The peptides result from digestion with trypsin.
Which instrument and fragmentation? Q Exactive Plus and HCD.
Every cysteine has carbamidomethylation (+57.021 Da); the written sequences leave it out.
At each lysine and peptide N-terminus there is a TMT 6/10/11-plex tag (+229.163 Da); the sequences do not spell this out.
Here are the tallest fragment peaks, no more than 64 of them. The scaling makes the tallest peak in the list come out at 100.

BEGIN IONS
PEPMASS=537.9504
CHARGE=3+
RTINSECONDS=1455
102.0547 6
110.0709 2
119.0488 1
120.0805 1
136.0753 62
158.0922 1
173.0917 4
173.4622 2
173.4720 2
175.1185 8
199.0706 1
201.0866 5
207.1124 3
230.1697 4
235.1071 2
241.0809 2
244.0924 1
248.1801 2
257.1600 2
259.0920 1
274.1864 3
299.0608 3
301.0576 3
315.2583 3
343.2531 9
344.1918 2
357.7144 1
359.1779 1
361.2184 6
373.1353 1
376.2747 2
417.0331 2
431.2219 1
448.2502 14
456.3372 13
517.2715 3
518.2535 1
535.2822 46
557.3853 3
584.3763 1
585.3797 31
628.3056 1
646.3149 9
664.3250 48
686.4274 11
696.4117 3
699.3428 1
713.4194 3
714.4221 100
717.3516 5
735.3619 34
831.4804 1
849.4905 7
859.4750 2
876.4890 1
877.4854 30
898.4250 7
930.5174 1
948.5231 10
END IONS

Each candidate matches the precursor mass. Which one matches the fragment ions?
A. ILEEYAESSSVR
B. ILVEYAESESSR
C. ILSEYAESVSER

Candidate A: ILEEYAESSSVR. Matched fragment ions of the b and y series: 14 for A, 3 for B and 3 for C.

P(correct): 99%
Annotation:
y1: 175.1185
y2: 274.1864
y3: 361.2184
y4: 448.2502
y5: 535.2822
y6: 664.3250
y7: 735.3619
y8: 898.4250
b1: 343.2531
b2: 456.3372
b3: 585.3797
b4: 714.4221
b5: 877.4854
b6: 948.5231
y1-NH3: 158.0922
y2-NH3: 257.1600
y3-NH3: 344.1918
y4-NH3: 431.2219
y5-H2O: 517.2715
y5-NH3: 518.2535
y6-H2O: 646.3149
y7-H2O: 717.3516
y7-H2O^2: 359.1779
b4-H2O: 696.4117
b5-H2O: 859.4750
b6-H2O: 930.5174
a1: 315.2583
a3: 557.3853
a4: 686.4274
a5: 849.4905
int AE-CO: 173.0917
int AE: 201.0866
int YA-CO: 207.1124
int YA: 235.1071
int EE-H2O: 241.0809
int EE: 259.0920
E immonium: 102.0547
Y immonium: 136.0753
cleaved tag: 230.1697